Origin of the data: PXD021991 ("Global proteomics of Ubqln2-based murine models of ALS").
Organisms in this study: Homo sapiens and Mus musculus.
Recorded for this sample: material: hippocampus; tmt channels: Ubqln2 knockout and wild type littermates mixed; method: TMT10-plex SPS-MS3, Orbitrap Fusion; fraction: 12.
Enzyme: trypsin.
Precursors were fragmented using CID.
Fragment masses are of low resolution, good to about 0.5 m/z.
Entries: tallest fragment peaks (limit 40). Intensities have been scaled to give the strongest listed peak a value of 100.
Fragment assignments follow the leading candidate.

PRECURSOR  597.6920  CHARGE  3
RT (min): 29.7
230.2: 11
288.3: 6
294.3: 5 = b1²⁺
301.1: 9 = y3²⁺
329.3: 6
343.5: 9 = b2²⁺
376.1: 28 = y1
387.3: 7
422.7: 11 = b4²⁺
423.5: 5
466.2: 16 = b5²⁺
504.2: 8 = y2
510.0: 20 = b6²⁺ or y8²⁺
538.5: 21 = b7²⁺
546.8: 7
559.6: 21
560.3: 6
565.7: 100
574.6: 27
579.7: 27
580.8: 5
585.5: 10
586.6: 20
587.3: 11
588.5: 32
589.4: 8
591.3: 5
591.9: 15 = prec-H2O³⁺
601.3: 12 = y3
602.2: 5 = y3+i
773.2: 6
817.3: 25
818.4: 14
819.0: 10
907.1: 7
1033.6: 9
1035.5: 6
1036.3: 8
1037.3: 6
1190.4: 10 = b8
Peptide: (tmt)-K(tmt)VSASSGDPQK(tmt)
ID confidence: firm, 99%
PTMs: a TMT 6/10/11-plex tag on the N-terminus, a TMT 6/10/11-plex tag on K1 and a TMT 6/10/11-plex tag on K11
Elemental formula: C69[13C]12H138N17[15N]3O24
Precursor error: +2.0 ppm
Matched intensity: 30%
Backbone bonds with an ion: 8 of 10
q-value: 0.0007
Precursor neutral mass: 1790.054 Da
Order taken from the database: S3-A4, S6-G7